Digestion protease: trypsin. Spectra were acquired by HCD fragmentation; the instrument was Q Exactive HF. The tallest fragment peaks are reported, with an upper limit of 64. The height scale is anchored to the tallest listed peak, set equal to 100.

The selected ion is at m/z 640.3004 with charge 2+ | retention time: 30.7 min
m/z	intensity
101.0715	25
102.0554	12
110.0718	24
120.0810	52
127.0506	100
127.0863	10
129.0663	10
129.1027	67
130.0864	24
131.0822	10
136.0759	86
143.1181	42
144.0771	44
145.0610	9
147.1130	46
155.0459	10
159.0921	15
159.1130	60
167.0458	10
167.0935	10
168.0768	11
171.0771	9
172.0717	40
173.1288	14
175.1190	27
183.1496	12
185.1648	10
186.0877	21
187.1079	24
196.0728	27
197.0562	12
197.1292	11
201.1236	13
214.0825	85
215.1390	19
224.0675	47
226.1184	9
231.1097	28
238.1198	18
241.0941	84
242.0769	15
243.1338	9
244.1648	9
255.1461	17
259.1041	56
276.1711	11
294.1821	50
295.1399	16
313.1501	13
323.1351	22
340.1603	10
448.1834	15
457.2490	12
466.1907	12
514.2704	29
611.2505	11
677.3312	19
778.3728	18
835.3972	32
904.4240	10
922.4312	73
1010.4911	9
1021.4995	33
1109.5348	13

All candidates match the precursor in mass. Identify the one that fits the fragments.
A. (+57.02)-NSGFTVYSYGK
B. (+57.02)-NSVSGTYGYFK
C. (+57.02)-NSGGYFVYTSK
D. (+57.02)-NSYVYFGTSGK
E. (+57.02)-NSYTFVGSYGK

B: (+57.02)-NSVSGTYGYFK. Series b and y, matched ions: 4 for A, 11 for B, 4 for C, 4 for D and 4 for E.

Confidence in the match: 0.90
Ion assignments:
internal SG-H2O 127.0506
Y immonium 136.0759
b2-H2O 241.0941
y8 922.4312
y1-H2O 129.1027
internal SV-CO 159.1130
b2 259.1041
F immonium 120.0810
y2 294.1821
y1 147.1130
a1 144.0771
b1 172.0717
y9 1021.4995
y7 835.3972
y4 514.2704
a2 231.1097
internal SV 187.1079
y1-NH3 130.0864
y5 677.3312
y6 778.3728
b2-NH3 242.0769
y3 457.2490
y2-H2O 276.1711
y8-H2O 904.4240
b3-H2O 340.1603
internal SG 145.0610